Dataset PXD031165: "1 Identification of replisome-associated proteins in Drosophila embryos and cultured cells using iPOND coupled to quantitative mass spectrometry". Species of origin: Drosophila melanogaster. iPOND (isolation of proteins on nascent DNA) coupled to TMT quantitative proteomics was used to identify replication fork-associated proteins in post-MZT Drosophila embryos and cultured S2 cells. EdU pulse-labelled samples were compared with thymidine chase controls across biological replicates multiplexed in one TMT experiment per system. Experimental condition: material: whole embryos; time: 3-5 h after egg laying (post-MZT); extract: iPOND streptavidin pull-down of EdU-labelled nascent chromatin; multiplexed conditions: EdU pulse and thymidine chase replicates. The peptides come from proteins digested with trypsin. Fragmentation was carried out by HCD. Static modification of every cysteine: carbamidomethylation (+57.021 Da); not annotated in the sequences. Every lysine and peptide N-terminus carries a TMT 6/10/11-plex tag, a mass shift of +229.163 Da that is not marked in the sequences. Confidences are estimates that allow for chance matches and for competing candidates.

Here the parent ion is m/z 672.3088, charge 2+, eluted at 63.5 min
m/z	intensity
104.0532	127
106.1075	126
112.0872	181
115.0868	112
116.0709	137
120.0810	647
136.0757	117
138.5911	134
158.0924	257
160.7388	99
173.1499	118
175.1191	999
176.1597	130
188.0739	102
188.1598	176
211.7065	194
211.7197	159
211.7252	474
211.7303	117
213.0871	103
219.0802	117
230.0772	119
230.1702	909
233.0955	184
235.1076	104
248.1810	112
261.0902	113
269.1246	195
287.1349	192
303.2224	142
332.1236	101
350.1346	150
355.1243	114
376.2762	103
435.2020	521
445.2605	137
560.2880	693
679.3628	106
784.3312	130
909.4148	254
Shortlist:
1) TGGDFSDMER (prob. 0.90)
PTMs: only the fixed ones
Mass error: +0.3 ppm
Backbone bonds with an ion: 4 of 9
Precursor neutral mass: 1342.603 Da
Stretches of unproven order: T1-G3, F5-D7, M8-E9
Assignments: {"104.0532": "Imm-M", "112.0872": "Imm-R-NH3", "120.0810": "Imm-F", "158.0924": "y1-NH3", "175.1191": "y1", "230.0772": "int GGD", "230.1702": "cleaved tag", "233.0955": "int ME-CO", "235.1076": "int FS", "261.0902": "int ME", "287.1349": "y2-NH3", "303.2224": "a1", "332.1236": "int DFS-H2O", "350.1346": "int DFS", "435.2020": "y3", "445.2605": "b3", "560.2880": "b4", "784.3312": "y6", "909.4148": "b7"}